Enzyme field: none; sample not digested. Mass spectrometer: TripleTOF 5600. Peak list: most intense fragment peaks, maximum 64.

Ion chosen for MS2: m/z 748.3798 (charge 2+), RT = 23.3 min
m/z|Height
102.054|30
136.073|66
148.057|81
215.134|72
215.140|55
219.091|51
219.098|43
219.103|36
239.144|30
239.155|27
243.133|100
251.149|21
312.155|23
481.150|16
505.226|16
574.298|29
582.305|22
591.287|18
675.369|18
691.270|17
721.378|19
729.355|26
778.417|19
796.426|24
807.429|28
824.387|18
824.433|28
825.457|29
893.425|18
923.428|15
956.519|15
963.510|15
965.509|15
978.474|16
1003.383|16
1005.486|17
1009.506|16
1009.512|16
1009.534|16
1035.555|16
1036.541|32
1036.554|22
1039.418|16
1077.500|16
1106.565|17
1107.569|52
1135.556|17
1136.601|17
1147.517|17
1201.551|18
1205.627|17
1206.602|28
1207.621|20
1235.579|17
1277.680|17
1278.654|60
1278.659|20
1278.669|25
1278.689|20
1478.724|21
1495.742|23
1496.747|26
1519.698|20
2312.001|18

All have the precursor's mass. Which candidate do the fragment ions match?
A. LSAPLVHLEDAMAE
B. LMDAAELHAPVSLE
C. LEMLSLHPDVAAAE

Answer: C, LEMLSLHPDVAAAE.

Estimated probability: 0.99
Peak assignments: imm(E) (102.054), y1 (148.057), a2 (215.140), y2 (219.098), b2 (243.133), int(PDV) (312.155), b5 (574.298), b7 (824.433), y10 (1009.506), b9 (1036.541), b10 (1135.556), b11 (1206.602), b11 M+1 (1207.621), y12-H2O (1235.579), b12 (1277.680), b12 M+1 (1278.669), p (1495.742), p M+1 (1496.747)